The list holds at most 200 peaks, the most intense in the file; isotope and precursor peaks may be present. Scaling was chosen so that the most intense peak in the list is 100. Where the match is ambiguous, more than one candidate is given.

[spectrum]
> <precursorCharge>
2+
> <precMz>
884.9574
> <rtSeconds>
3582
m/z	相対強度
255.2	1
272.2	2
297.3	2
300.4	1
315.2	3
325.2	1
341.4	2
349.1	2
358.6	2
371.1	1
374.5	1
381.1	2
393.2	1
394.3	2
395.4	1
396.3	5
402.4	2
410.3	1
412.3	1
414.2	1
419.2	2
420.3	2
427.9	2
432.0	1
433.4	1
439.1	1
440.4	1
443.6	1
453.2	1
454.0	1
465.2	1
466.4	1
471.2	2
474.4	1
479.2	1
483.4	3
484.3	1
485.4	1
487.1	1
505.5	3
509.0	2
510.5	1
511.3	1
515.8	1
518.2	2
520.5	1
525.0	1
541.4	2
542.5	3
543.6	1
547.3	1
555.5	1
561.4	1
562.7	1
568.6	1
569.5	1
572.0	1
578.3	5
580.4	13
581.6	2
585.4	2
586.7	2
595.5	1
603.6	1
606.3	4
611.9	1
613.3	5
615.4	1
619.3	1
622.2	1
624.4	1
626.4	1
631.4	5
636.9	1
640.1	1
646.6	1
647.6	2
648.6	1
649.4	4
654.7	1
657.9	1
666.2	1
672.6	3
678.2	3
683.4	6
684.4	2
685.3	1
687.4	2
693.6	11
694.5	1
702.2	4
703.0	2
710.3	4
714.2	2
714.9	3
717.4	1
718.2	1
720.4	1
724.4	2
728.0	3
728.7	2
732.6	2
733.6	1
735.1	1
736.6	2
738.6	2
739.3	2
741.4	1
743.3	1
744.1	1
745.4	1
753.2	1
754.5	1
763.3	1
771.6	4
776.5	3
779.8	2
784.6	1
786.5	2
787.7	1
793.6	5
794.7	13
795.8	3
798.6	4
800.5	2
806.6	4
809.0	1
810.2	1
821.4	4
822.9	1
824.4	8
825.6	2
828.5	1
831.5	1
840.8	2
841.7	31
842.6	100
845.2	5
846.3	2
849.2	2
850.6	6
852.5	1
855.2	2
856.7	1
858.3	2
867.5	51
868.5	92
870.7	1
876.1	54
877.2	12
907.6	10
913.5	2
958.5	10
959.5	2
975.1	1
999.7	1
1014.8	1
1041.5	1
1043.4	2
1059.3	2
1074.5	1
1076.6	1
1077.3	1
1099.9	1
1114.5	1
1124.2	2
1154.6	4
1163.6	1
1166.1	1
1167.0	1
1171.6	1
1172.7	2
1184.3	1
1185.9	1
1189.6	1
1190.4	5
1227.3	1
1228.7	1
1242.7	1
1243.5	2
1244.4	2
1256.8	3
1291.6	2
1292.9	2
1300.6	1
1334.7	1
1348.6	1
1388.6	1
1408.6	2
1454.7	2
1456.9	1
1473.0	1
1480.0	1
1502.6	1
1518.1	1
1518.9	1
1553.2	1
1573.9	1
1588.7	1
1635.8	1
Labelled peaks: [(580.4, "y_5"), (693.6, "y_6"), (794.7, "y_7"), (907.6, "y_8"), (1454.7, "y_12"), (728.0, "y_12++"), (315.2, "b_2"), (606.3, "b_4"), (776.5, "y_7-H2O"), (297.3, "b_2-H2O"), (958.5, "b_7-NH3"), (578.3, "a_4"), (876.1, "p-H2O++"), (581.6, "y_5 iso1"), (694.5, "y_6 iso1"), (795.8, "y_7 iso1"), (959.5, "b_7-NH3 iso1")]
Peptide: QWYQQQLTLAQEAR[+6.0201] - 99%
PTMs: a heavy SILAC label on R14
Chemical formula: C72[13C]6H119N23O24
Calculated mass: 1767.9000 Da
Error: +0.2 ppm
Explained intensity: 19%
Source protein: Golgin subfamily A member 3 (Golga3, P55937)
Precursor neutral mass: 1767.900 Da
Order taken from the database: Q1-W2, Y3-Q4, A10-R14

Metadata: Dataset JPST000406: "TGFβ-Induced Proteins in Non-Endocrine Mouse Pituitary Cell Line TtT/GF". The sample was taken from Mus musculus. Recorded for this sample: strain: TtT/GF; material: cultured cells; silac mix: vehicle (light) and TGFβ (heavy); fraction: fraction 10. Protease used: trypsin. Mass spectrometer used: LTQ Orbitrap. Fragment m/z values are accurate only to about 0.5.